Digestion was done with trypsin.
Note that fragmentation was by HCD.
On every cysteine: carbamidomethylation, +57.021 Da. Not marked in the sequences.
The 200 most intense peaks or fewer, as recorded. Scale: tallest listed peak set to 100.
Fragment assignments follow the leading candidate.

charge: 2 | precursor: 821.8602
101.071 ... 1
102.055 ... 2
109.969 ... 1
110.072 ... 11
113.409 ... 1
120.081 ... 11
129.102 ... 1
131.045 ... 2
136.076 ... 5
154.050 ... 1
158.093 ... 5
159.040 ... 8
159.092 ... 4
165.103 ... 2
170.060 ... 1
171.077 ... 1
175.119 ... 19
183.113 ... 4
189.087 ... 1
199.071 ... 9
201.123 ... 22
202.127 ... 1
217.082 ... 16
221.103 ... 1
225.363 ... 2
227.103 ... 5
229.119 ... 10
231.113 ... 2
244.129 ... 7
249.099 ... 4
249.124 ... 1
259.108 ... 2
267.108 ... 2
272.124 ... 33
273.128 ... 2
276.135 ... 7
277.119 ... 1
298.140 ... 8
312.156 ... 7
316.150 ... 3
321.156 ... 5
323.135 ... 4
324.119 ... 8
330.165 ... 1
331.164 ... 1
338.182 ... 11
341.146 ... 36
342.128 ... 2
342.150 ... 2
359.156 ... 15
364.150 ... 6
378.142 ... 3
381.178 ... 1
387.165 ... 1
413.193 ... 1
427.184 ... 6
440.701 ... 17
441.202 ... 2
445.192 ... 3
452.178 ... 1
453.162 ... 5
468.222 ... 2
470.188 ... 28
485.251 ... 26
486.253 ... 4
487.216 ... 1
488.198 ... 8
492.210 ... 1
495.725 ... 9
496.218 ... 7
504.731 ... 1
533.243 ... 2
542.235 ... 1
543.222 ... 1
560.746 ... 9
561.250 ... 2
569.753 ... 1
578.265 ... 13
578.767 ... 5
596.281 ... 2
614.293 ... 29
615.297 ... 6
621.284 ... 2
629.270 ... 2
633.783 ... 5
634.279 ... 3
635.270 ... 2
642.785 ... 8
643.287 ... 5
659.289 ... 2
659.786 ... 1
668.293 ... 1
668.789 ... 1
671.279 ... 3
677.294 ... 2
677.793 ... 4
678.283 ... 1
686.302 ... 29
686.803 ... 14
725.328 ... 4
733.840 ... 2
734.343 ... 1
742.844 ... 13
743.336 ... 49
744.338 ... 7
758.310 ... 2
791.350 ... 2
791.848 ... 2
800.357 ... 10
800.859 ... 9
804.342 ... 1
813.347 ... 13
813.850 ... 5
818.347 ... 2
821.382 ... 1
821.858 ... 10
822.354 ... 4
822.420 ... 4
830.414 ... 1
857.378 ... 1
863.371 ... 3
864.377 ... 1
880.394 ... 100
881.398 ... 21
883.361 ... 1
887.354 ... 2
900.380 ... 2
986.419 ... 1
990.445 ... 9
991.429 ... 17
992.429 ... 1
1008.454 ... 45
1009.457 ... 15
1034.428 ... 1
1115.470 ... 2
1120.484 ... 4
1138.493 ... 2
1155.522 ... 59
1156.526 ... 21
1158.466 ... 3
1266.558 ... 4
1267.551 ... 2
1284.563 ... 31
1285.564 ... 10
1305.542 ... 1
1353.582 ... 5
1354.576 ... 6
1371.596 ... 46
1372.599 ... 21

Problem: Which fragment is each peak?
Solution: 175.12 -> y1, 338.18 -> y2, 485.25 -> y3, 614.29 -> y4, 743.34 -> y5, 880.39 -> y6, 440.70 -> y6++, 1008.45 -> y7, 504.73 -> y7++, 1155.52 -> y8, 578.27 -> y8++, 1284.56 -> y9, 642.79 -> y9++, 1371.60 -> y10, 686.30 -> y10++, 742.84 -> y11++, 159.04 -> b1, 272.12 -> b2, 359.16 -> b3, 488.20 -> b4, 635.27 -> b5, 900.38 -> b7, 1158.47 -> b9, 1305.54 -> b10, 158.09 -> y1-NH3, 321.16 -> y2-NH3, 468.22 -> y3-NH3, 596.28 -> y4-H2O, 725.33 -> y5-H2O, 863.37 -> y6-NH3, 990.45 -> y7-H2O, 991.43 -> y7-NH3, 495.73 -> y7-H2O++, 496.22 -> y7-NH3++, 1138.49 -> y8-NH3, 569.75 -> y8-NH3++, 1266.56 -> y9-H2O, 633.78 -> y9-H2O++, 1353.58 -> y10-H2O, 1354.58 -> y10-NH3, 677.29 -> y10-H2O++, 677.79 -> y10-NH3++, 733.84 -> y11-H2O++, 341.15 -> b3-H2O, 470.19 -> b4-H2O, 883.36 -> b7-NH3, 131.05 -> a1, 244.13 -> a2, 331.16 -> a3, 813.35 -> p-NH3++, 821.86 -> p++, 183.11 -> IS-H2O internal, 189.09 -> SE-CO internal, 199.07 -> SE-H2O internal, 201.12 -> IS internal, 217.08 -> SE internal, 249.10 -> HE-H2O internal, 249.12 -> EF-CO internal, 259.11 -> EF-H2O internal, 267.11 -> HE internal, 276.14 -> FQ internal, 277.12 -> EF internal, 312.16 -> ISE-H2O internal, 330.17 -> ISE internal, 364.15 -> SEF internal, 413.19 -> FQH internal, 492.21 -> SEFQ internal, 542.24 -> EFQH internal, 543.22 -> HEEF internal, 101.07 -> imm. Q, 102.06 -> imm. E, 110.07 -> imm. H, 120.08 -> imm. F, 136.08 -> imm. Y, 202.13 -> IS internal isotope, 273.13 -> b2 isotope, 342.15 -> b3-H2O isotope, 441.20 -> y6++ isotope, 486.25 -> y3 isotope, 578.77 -> y8++ isotope, 615.30 -> y4 isotope, 634.28 -> y9-H2O++ isotope, 643.29 -> y9++ isotope, 686.80 -> y10++ isotope, 734.34 -> y11-H2O++ isotope, 744.34 -> y5 isotope, 813.85 -> p-NH3++ isotope, 822.35 -> p++ isotope, 864.38 -> y6-NH3 isotope, 881.40 -> y6 isotope, 992.43 -> y7-NH3 isotope, 1009.46 -> y7 isotope, 1156.53 -> y8 isotope, 1267.55 -> y9-H2O isotope, 1285.56 -> y9 isotope, 1372.60 -> y10 isotope

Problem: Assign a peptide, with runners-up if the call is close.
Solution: [Carbamyl]-DISEFQHEEFYR
Confidence: 90%

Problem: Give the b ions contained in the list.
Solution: b1, b2, b3, b4, b5, b7, b9 and b10.

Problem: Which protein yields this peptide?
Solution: Heat shock protein 75 kDa, mitochondrial (Trap1, Q9CQN1), residues 307 to 318.